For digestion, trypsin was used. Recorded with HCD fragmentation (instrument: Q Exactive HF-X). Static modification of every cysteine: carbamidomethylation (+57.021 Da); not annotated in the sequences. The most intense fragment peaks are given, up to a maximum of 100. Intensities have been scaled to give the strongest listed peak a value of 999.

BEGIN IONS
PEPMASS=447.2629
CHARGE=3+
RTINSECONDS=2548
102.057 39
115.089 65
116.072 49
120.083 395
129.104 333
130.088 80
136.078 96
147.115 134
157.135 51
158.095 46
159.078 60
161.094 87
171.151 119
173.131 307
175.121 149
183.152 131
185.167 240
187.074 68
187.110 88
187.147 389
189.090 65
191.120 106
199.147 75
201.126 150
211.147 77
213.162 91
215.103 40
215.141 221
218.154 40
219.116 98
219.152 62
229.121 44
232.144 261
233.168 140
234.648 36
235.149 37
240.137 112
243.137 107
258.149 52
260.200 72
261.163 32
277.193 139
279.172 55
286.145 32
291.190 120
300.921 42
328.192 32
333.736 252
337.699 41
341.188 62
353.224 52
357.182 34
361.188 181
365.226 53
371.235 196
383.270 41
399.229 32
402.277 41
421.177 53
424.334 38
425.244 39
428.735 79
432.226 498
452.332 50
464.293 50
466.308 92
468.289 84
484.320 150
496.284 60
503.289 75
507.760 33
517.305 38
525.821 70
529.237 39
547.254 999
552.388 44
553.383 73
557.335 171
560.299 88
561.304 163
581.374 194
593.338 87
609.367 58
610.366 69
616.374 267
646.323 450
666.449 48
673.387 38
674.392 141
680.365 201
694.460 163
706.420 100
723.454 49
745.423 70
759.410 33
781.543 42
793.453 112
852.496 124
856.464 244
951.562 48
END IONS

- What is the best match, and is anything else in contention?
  {"IEKLPIVDAEGR": "99%"}

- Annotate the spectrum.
  102.057: immonium E
158.095: y_1-NH3+
175.121: y_1+
215.141: a_2+
232.144: y_2+
243.137: b_2+
286.145: internal VDA
291.190: b_5++
328.192: internal IVD
353.224: b_3-H2O+
361.188: y_3+
371.235: b_3+
399.229: internal IVDA
425.244: internal PIVD
428.735: y_8++
432.226: y_4+
452.332: internal KLPI
466.308: b_4-H2O+
468.289: internal EKLP
484.320: b_4+
496.284: internal PIVDA
547.254: y_5+
581.374: b_5+
646.323: y_6+
694.460: b_6+
759.410: y_7+
856.464: y_8+
Apparently also in the isolation window: TSIEVFAK (2+, m/z 447.76): y_1+ 147.115, b_2+ 189.090, y_2+ 218.154, y_3+ 365.226, y_4+ 464.293, y_5+ 593.338, y_6+ 706.420, y_7+ 793.453